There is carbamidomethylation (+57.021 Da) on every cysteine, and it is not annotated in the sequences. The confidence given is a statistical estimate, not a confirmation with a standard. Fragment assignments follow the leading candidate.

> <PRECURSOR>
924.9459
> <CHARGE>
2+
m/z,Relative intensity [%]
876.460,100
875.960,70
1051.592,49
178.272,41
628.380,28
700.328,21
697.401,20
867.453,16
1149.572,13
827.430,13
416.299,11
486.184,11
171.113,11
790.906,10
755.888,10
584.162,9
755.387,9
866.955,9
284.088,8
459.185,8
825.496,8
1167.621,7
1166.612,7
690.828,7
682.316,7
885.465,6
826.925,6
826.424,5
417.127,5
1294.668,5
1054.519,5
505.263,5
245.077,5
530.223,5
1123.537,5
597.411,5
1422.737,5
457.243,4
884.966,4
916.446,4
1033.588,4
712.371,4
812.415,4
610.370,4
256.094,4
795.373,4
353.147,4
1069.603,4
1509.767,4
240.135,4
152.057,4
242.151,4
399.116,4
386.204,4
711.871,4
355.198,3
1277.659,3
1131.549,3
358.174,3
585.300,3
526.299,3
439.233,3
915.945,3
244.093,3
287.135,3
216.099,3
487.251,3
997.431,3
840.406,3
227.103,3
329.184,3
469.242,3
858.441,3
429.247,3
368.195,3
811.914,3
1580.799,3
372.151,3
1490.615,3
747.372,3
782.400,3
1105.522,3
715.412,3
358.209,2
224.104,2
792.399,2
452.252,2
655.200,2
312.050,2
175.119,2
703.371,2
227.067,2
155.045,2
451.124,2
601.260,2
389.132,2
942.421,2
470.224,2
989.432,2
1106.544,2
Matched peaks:
| m/z | ion |
|---|---|
| 171.113 | b_2 |
| 216.099 | internal-ASG |
| 227.103 | internal-PE |
| 242.151 | b_3 |
| 244.093 | internal-QD |
| 287.135 | internal-AASG |
| 329.184 | b_4 |
| 355.198 | internal-PEK |
| 358.209 | a_5 |
| 368.195 | b_5-H2O |
| 372.151 | internal-GAQD |
| 386.204 | b_5 |
| 416.299 | y_3 |
| 429.247 | a_6 |
| 439.233 | b_6-H2O |
| 457.243 | b_6 |
| 470.224 | internal-DPEK |
| 526.299 | y_9-H3PO4 2+ |
| 585.300 | b_7 |
| 610.370 | y_5-H2O |
| 628.380 | y_5 |
| 682.316 | b_8-H2O |
| 697.401 | y_6-H3PO4 |
| 700.328 | b_8 |
| 711.871 | y_13-H3PO4 2+ |
| 712.371 | y_13-H3PO4 2+ isotope |
| 755.387 | y_14-H3PO4 2+ |
| 755.888 | y_14-H3PO4 2+ isotope |
| 790.906 | y_15-H3PO4 2+ |
| 795.373 | y_6 |
| 825.496 | y_7-H3PO4 |
| 826.424 | y_16-H3PO4 2+ |
| 826.925 | y_16-H3PO4 2+ isotope |
| 875.960 | precursor-H3PO4 2+ |
| 876.460 | precursor-H3PO4 2+ isotope |
| 915.945 | precursor-H2O 2+ |
| 916.446 | precursor-H2O 2+ isotope |
| 1051.592 | y_9-H3PO4 |
| 1054.519 | b_11 |
| 1123.537 | b_12-H3PO4 |
| 1131.549 | y_9-H2O |
| 1149.572 | y_9 |
| 1166.612 | y_10-H3PO4 |
| 1167.621 | y_10-H3PO4 isotope |
| 1294.668 | y_11-H3PO4 |
| 1422.737 | y_13-H3PO4 |
| 1509.767 | y_14-H3PO4 |
| 1580.799 | y_15-H3PO4 |
First choice: VAASGAQDPEKS[+79.9663]PDRLK
Match confidence: firm, 99%
Matched intensity: 66% | Backbone bonds with an ion: 10 of 16

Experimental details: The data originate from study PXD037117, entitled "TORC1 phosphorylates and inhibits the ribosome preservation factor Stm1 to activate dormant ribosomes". Species in the dataset: Saccharomyces cerevisiae and Homo sapiens. The sample: extract: phosphopeptides (Fe(III)-IMAC enrichment). MS instrument: Orbitrap Fusion Lumos.